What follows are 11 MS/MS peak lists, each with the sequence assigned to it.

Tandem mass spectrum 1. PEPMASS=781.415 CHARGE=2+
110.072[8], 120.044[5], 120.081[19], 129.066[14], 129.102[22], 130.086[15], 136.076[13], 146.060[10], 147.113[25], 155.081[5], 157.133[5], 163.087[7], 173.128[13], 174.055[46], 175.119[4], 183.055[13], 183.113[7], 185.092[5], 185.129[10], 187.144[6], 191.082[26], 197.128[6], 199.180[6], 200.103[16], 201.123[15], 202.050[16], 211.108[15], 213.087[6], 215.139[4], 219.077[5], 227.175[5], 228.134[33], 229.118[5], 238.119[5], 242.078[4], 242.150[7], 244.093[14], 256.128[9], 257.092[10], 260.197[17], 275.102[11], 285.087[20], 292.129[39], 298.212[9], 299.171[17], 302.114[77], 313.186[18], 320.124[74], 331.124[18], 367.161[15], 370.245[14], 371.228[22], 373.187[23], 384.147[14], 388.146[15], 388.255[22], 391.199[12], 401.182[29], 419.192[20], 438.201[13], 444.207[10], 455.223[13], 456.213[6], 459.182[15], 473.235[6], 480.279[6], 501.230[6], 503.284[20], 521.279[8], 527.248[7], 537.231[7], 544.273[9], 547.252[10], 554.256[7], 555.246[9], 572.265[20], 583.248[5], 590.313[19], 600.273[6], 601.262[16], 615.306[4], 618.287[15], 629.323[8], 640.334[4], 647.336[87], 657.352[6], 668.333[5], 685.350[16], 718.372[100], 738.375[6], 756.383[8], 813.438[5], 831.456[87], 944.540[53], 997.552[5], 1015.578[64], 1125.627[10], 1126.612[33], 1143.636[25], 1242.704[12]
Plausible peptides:
* W[Dioxidation]TVQALLAGSDQIK (90%)
Marked peaks: y7 at 718.372 | y6 at 647.336 | y8 at 831.456 | b2-H2O at 302.114 | b2 at 320.124 | y10 at 1015.578 | y9 at 944.540 | a2 at 292.129 | y11-NH3 at 1126.612 | VQ internal at 228.134 | b3-H2O at 401.182 | a1 at 191.082 | y11 at 1143.636 | y1 at 147.113 | y3 at 388.255 | y3-NH3 at 371.228 | y1-H2O at 129.102 | y4 at 503.284 | b3 at 419.192 | y5 at 590.313 | QAL internal at 313.186 | SDQ internal at 331.124 | VQA internal at 299.171 | y2 at 260.197 | QA internal at 200.103 | b5-NH3 at 601.262 | b5 at 618.287 | GSDQ internal at 388.146 | TV internal at 201.123 | y1-NH3 at 130.086 | DQ internal at 244.093 | AG internal at 129.066 | y3-H2O at 370.245 | TV-CO internal at 173.128 | a3 at 391.199 | y12 at 1242.704 | AL internal at 185.129 | b4 at 547.252 | y11-H2O at 1125.627 | SDQI internal at 444.207 | ALL internal at 298.212 | y6-H2O at 629.323 | TV-H2O internal at 183.113 | QI internal at 242.150 | b5-H2O at 600.273 | LL-CO internal at 199.180 | AL-CO internal at 157.133 | LL internal at 227.175

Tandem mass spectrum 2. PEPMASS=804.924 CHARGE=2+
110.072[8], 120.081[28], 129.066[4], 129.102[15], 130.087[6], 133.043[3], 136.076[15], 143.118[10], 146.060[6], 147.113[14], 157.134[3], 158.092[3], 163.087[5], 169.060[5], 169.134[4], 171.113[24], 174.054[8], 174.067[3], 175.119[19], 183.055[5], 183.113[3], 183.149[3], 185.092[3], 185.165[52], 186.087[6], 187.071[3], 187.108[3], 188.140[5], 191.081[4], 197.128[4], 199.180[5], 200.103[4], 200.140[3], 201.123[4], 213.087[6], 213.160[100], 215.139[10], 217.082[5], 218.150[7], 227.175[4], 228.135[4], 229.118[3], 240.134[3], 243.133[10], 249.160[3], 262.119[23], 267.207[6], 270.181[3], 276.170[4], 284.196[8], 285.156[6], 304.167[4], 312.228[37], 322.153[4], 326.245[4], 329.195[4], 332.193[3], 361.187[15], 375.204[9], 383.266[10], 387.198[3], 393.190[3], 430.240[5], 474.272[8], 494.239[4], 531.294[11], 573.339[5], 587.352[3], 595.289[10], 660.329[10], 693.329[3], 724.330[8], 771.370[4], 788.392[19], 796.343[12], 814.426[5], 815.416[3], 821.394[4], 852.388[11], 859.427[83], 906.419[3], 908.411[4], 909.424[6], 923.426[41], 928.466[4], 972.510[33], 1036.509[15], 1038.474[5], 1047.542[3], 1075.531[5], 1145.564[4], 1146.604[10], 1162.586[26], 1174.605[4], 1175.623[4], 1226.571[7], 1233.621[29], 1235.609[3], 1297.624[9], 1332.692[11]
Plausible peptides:
* VLVAW[Trp->Kynurenin]IAQETTAM[Oxidation]R (90%)
Marked peaks: b2 at 213.160 | y8-CH4SO at 859.427 | a2 at 185.165 | y8 at 923.426 | b3 at 312.228 | y9-CH4SO at 972.510 | y11-CH4SO at 1233.621 | y10-CH4SO at 1162.586 | y1 at 175.119 | y7-CH4SO at 788.392 | y9 at 1036.509 | VAW[Trp->Kynurenin] internal at 361.187 | y7 at 852.388 | y12-CH4SO at 1332.692 | y6-CH4SO at 660.329 | b4 at 383.266 | y5 at 595.289 | y11 at 1297.624 | AW[Trp->Kynurenin]I internal at 375.204 | LVA internal at 284.196 | y6 at 724.330 | LVAW[Trp->Kynurenin] internal at 474.272 | b5 at 573.339 | y4-CH4SO at 430.240 | y2 at 322.153 | y4 at 494.239 | y3-CH4SO at 329.195 | y1-NH3 at 158.092 | y3 at 393.190

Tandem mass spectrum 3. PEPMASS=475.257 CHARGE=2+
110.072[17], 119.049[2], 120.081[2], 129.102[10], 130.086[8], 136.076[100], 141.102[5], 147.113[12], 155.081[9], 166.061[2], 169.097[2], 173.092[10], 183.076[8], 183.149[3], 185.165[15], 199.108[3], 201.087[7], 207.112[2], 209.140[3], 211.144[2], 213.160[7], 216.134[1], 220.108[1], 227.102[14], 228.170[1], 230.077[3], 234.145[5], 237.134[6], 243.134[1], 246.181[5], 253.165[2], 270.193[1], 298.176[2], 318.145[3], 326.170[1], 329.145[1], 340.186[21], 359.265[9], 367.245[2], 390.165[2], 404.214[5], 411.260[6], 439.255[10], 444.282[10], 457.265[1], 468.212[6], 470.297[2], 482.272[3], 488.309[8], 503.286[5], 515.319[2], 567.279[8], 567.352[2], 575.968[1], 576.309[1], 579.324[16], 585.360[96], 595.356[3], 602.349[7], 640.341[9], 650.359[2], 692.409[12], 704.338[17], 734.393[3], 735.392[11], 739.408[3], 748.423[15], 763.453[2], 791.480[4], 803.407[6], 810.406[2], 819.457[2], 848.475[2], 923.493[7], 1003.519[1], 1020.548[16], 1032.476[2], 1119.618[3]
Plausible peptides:
* EAYPELVK via the M+1 peak (99%)
Marked peaks: immonium Y at 136.076 | y5 at 585.360 | PEL internal at 340.186 | LV-CO internal at 185.165 | y6 at 748.423 | PE internal at 227.102 | y1 at 147.113 | a2 at 173.092 | PELV internal at 439.255 | y1-H2O at 129.102 | y3 at 359.265 | b2-H2O at 183.076 | y1-NH3 at 130.086 | y4 at 488.309 | b2 at 201.087 | LV internal at 213.160 | y2 at 246.181 | PE-CO internal at 199.108 | y7 at 819.457 | y5-H2O at 567.352 | y4-H2O at 470.297 | YPE internal at 390.165 | EL internal at 243.134 | y2-H2O at 228.170

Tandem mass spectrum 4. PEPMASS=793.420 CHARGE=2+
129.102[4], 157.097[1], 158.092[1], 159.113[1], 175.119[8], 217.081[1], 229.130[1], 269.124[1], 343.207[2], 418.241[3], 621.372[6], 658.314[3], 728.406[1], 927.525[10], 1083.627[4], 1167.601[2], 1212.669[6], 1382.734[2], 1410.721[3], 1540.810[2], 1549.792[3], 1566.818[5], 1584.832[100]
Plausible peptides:
* GVSEERPGLLETAAR via the M+1 peak (90%)
Marked peaks: precursor at 1584.832 | y9 at 927.525 | y1 at 175.119 | y11 at 1212.669 | a2 at 129.102 | y10 at 1083.627 | y4 at 418.241 | b6 at 658.314 | b14 at 1410.721 | b11 at 1167.601 | a14 at 1382.734 | y1-NH3 at 158.092 | b2 at 157.097 | y2-NH3 at 229.130

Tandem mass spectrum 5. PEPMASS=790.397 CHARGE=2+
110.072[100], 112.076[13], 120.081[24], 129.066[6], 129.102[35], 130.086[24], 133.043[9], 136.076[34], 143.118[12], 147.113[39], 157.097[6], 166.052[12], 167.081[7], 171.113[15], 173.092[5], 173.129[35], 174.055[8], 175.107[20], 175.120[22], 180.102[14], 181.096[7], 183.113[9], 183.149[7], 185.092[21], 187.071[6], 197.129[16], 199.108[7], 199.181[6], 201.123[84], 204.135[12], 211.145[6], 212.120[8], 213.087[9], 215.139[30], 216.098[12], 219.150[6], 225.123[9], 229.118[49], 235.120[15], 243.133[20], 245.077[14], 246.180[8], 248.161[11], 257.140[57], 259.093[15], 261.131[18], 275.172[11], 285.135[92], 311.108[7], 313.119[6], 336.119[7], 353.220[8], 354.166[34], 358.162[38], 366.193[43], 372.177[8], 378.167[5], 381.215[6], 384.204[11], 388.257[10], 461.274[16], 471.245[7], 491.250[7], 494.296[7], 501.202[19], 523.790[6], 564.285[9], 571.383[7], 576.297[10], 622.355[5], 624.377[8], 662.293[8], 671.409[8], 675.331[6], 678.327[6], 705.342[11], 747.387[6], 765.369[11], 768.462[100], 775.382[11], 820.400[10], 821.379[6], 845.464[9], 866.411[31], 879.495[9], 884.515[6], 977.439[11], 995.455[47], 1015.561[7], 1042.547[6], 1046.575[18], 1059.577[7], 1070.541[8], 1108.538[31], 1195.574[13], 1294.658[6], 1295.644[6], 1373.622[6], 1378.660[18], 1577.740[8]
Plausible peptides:
* HFVYDLVEDTNVK via the M+1 peak (99%)
Marked peaks: immonium H at 110.072 | b2 at 285.135 | a2 at 257.140 | b3-H2O at 366.193 | y1 at 147.113 | y1-H2O at 129.102 | immonium Y at 136.076 | immonium F at 120.081 | y1-NH3 at 130.086 | y4 at 461.274 | y10 at 1195.574 | b3 at 384.204 | y6 at 705.342 | b6 at 775.382 | y5 at 576.297 | y2 at 246.180 | b5 at 662.293 | VYDL internal at 491.250 | a6 at 747.387 | y11 at 1294.658 | VYD internal at 378.167

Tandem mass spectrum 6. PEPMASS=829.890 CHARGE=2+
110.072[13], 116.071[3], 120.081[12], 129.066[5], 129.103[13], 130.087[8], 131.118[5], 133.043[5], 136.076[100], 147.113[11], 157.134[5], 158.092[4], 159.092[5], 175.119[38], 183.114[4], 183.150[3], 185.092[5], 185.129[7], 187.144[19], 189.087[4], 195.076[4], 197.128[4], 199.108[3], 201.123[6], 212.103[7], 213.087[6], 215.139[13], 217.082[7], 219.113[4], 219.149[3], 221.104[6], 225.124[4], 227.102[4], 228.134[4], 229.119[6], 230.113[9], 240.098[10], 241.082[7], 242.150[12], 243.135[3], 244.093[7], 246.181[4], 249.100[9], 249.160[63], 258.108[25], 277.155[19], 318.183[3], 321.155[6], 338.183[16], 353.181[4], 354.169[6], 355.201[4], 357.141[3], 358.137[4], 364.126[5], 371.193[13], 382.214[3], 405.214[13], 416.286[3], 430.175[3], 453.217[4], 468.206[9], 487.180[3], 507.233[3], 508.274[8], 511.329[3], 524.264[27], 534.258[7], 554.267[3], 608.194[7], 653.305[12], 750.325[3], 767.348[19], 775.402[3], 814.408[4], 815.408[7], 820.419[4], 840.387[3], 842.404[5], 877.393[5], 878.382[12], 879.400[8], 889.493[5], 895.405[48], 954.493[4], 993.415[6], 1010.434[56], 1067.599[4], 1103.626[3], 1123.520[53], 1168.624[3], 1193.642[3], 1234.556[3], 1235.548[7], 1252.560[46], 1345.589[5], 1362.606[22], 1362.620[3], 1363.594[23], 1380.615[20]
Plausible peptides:
* YLQELDQNEWYR via the M+2 peak (99%)
Marked peaks: immonium Y at 136.076 | a2 at 249.160 | y7 at 1010.434 | y8 at 1123.520 | y6 at 895.405 | y9 at 1252.560 | y1 at 175.119 | y3 at 524.264 | QE internal at 258.108 | y10-NH3 at 1363.594 | y10-H2O at 1362.606 | y10 at 1380.615 | b2 at 277.155 | y5 at 767.348 | y2 at 338.183 | EL-CO internal at 215.139 | b3 at 405.214 | LQE internal at 371.193 | LQ internal at 242.150 | y4 at 653.305 | y6-NH3 at 878.382 | QE-H2O internal at 240.098 | QE-CO internal at 230.113 | DQ internal at 244.093 | b4 at 534.258 | y2-NH3 at 321.155 | LD internal at 229.119 | LD-CO internal at 201.123 | y7-NH3 at 993.415 | immonium W at 159.092 | y6-H2O at 877.393 | EL-H2O internal at 225.124 | DQN internal at 358.137 | y1-NH3 at 158.092 | LQE-H2O internal at 353.181 | y5-NH3 at 750.325 | y3-NH3 at 507.233 | y9-H2O at 1234.556 | NEW internal at 430.175 | EL internal at 243.135 | DQNE internal at 487.180

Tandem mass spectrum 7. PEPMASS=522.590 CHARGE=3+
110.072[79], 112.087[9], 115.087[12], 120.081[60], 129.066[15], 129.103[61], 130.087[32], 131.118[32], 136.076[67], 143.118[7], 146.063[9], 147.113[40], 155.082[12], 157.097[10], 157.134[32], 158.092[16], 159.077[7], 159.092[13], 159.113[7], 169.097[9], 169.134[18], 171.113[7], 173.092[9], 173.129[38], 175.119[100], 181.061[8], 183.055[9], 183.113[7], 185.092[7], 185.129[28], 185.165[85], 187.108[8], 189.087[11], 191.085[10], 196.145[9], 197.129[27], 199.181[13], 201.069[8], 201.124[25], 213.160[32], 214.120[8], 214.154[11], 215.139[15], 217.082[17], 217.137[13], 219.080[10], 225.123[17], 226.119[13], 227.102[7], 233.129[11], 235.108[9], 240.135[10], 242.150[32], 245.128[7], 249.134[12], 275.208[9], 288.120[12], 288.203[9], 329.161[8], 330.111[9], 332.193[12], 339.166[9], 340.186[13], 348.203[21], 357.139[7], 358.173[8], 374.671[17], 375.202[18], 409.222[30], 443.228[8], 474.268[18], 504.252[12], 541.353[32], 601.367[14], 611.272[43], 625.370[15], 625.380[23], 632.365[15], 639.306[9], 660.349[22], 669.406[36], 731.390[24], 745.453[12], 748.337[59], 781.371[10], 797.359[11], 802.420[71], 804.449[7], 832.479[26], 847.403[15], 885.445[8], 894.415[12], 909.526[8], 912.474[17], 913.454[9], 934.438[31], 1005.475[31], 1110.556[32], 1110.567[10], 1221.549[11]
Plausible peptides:
* VLMSEASVHSDFSR via the M+1 peak (90%)
Marked peaks: y1 at 175.119 | a2 at 185.165 | immonium H at 110.072 | immonium F at 120.081 | y6 at 748.337 | y5 at 611.272 | b2 at 213.160 | y8 at 934.438 | y9 at 1005.475 | y3 at 409.222 | y6^2+ at 374.671 | y1-NH3 at 158.092 | y7 at 847.403 | SEA internal at 288.120 | y11 at 1221.549 | immonium R-NH3 at 112.087

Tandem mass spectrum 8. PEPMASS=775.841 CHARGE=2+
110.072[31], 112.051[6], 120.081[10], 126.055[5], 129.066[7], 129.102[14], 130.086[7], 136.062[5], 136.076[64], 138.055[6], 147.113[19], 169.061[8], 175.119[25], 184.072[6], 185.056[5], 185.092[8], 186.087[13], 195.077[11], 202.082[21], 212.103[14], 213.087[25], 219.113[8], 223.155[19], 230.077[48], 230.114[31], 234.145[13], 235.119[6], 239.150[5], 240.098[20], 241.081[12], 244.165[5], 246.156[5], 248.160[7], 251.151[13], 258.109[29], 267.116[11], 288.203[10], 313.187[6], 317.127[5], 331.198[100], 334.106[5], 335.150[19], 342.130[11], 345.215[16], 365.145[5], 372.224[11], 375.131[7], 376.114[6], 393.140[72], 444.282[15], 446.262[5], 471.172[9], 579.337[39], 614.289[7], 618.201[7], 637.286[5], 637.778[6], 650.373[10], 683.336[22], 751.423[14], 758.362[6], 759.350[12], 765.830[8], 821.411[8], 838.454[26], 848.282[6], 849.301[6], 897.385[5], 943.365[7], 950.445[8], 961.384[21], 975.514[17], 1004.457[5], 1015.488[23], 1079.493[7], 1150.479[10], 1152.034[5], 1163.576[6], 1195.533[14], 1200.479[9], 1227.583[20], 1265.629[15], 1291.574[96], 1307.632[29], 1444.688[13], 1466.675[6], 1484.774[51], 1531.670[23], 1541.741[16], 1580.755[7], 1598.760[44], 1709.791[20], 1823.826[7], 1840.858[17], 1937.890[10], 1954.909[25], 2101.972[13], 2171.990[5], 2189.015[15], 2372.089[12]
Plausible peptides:
* QEPDEEM[Oxidation]TEIPSK via the M+2 peak (99%)
Marked peaks: y3 at 331.198 | y11 at 1291.574 | a2 at 230.114 | b2 at 258.109 | y9-CH4SO at 1015.488 | b2-H2O at 240.098 | y11-CH4SO at 1227.583 | y1 at 147.113 | y4 at 444.282 | y1-H2O at 129.102 | y2 at 234.145 | b2-NH3 at 241.081 | EPD internal at 342.130 | EPDE internal at 471.172 | b10-H2O at 1200.479 | precursor-H2O^2+ at 765.830 | y7 at 821.411 | y8 at 950.445 | y1-NH3 at 130.086 | y9 at 1079.493 | y11-NH3^2+ at 637.778 | y3-H2O at 313.187 | y11-H2O^2+ at 637.286

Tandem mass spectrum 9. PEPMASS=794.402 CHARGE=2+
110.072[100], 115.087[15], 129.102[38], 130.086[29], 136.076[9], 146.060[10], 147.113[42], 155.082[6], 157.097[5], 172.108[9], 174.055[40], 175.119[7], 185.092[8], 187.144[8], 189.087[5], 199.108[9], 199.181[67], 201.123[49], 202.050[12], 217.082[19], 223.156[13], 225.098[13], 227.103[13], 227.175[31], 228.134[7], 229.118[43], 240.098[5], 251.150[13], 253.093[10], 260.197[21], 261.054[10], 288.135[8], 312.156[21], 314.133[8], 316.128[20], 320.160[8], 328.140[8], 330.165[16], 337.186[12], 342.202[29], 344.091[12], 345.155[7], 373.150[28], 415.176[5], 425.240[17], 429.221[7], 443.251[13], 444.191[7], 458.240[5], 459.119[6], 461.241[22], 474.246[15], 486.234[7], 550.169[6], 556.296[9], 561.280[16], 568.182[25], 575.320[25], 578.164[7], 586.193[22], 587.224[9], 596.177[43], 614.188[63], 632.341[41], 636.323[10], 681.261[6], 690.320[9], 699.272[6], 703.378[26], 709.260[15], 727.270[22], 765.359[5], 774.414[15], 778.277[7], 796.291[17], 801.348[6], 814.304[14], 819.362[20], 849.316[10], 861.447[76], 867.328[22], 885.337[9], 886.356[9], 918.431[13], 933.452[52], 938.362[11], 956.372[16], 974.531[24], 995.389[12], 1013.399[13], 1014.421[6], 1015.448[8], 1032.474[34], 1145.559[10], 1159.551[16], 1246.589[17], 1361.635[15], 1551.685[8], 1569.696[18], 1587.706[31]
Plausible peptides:
* LLDTINVEESHW[Trp->Kynurenin]K (90%)
Marked peaks: immonium H at 110.072 | a2 at 199.181 | y1 at 147.113 | y1-H2O at 129.102 | y8 at 1032.474 | b2 at 227.175 | b3 at 342.202 | y1-NH3 at 130.086 | LDT-H2O internal at 312.156 | y6 at 819.362 | b4-H2O at 425.240 | LDT internal at 330.165 | y4 at 561.280 | y11 at 1361.635 | y3 at 474.246 | y7 at 918.431 | b4 at 443.251 | y2 at 337.186 | y9 at 1145.559 | y5 at 690.320 | y8-NH3 at 1015.448 | y2-NH3 at 320.160 | y6-H2O at 801.348

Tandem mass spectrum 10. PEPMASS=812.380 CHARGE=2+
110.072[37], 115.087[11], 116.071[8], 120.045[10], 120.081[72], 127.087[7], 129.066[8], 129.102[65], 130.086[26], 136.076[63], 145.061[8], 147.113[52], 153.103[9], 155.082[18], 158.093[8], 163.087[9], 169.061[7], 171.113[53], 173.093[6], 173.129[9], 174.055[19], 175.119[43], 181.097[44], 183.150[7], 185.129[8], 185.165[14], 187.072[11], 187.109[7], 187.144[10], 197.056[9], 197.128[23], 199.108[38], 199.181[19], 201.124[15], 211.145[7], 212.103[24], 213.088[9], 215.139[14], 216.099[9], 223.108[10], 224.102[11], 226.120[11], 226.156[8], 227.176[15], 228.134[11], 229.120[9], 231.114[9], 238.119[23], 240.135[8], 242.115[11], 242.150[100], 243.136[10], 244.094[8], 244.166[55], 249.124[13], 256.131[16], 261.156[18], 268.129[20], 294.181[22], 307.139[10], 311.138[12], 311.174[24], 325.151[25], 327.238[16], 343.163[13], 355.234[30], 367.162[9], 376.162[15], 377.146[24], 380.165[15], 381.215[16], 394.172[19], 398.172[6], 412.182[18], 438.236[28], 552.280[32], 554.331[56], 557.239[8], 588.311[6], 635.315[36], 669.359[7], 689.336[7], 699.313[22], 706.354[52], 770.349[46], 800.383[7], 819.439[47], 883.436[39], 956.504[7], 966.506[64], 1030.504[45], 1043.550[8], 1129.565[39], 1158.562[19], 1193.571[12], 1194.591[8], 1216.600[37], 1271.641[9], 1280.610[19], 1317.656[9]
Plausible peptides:
* SGPTSYFLAM[Oxidation]NGSFK via the M+1 peak (99%)
Marked peaks: immonium F at 120.081 | y1-H2O at 129.102 | y9-CH4SO at 966.506 | immonium Y at 136.076 | y1 at 147.113 | y7-CH4SO at 706.354 | y8-CH4SO at 819.439 | y7 at 770.349 | y9 at 1030.504 | y8 at 883.436 | y10-CH4SO at 1129.565 | y11-CH4SO at 1216.600 | y6-CH4SO at 635.315 | y5 at 552.280 | y4 at 438.236 | y1-NH3 at 130.086 | b4-H2O at 325.151 | GPT-H2O internal at 238.119 | y2 at 294.181 | y6 at 699.313 | y11 at 1280.610 | b5-H2O at 412.182 | GPT internal at 256.131 | y3 at 381.215 | b4 at 343.163 | y10 at 1193.571 | b3 at 242.115 | b3-H2O at 224.102 | y12-CH4SO at 1317.656 | b2 at 145.061 | SYF internal at 398.172

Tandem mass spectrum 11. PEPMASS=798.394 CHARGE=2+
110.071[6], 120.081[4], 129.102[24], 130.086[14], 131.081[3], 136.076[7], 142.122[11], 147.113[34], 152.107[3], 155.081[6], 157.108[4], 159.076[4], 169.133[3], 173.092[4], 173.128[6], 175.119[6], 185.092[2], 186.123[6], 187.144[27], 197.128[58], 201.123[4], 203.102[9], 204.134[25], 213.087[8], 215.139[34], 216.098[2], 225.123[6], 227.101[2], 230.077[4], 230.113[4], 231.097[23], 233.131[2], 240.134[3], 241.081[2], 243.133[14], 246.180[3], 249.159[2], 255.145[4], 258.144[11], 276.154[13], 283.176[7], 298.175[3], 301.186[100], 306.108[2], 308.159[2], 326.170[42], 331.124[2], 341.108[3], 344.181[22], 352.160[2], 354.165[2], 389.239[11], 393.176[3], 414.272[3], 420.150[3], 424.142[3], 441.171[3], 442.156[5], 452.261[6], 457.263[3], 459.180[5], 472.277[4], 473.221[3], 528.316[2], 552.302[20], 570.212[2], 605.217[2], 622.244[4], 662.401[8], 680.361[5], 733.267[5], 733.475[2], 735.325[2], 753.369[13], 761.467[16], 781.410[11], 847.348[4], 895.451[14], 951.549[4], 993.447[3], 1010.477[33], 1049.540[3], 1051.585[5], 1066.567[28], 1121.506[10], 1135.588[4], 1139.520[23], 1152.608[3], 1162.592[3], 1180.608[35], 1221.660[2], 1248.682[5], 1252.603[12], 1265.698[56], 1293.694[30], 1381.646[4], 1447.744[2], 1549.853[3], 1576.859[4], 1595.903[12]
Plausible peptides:
* ITELEN[Deamidated]NTQYLEK (98%)
Marked peaks: b2-H2O at 197.128 | b3-H2O at 326.170 | b2 at 215.139 | y1 at 147.113 | y8 at 1010.477 | a2 at 187.144 | y1-H2O at 129.102 | y9 at 1139.520 | b3 at 344.181 | y4 at 552.302 | y7 at 895.451 | y1-NH3 at 130.086 | y2 at 276.154 | y10 at 1252.603 | y3 at 389.239 | y2-H2O at 258.144 | y6 at 781.410 | y9-H2O at 1121.506 | immonium Y at 136.076 | y5 at 680.361 | N[Deamidated]NTQ internal at 459.180 | y11 at 1381.646 | y8-NH3 at 993.447 | TELE internal at 473.221 | b4 at 457.263 | TQY internal at 393.176 | N[Deamidated]NT internal at 331.124

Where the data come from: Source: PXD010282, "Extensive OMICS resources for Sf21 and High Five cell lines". The study's record names Spodoptera frugiperda and Trichoplusia ni. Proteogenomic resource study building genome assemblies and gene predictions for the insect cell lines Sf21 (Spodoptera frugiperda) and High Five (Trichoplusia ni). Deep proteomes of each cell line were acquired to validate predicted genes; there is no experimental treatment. Digestion protease: trypsin. Peaks come from MaxQuant's processed lists, in which most multiply charged fragments are given as 1+.